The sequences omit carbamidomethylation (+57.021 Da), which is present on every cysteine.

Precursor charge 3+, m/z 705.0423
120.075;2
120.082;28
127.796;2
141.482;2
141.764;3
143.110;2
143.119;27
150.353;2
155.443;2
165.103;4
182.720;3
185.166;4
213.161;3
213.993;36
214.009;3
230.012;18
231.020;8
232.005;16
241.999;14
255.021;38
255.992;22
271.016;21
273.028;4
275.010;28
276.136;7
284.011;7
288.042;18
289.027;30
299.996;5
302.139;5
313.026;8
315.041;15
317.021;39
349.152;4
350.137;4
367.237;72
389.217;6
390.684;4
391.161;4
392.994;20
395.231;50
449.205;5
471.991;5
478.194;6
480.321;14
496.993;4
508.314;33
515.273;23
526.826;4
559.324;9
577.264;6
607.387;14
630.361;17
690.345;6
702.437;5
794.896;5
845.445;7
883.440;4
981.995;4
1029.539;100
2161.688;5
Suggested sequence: (-17.03)-QLGIIVSDFQPSSQAGLNQK (confidence 0.90)
From protein: Mediator of RNA polymerase II transcription subunit 10 (MED10, Q9BTT4); Location: 21-40; Protein's organism: Homo sapiens; Precursor neutral mass: 2112.105 Da; Order taken from the database: Q1-I4, S7-Q10, P11-S12, S13-Q14, G16-L17, N18-K20
Ion assignments: y10 (1029.539) | a4 (367.237) | b4 (395.231) | b5 (508.314) | imm F (120.082) | y10^2 (515.273) | y6 (630.361) | b6 (607.387) | a5 (480.321) | y5 (559.324) | y8 (845.445) | int(SDFQ) (478.194) | y3 (389.217) | int(VSD) (302.139) | int(VSDF) (449.205) | y15-NH3^2 (794.896) | int(SDF) (350.137) | int(DFQ) (391.161)

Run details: Origin (species): Homo sapiens. Cleavage enzyme: trypsin. The method of fragmentation was HCD.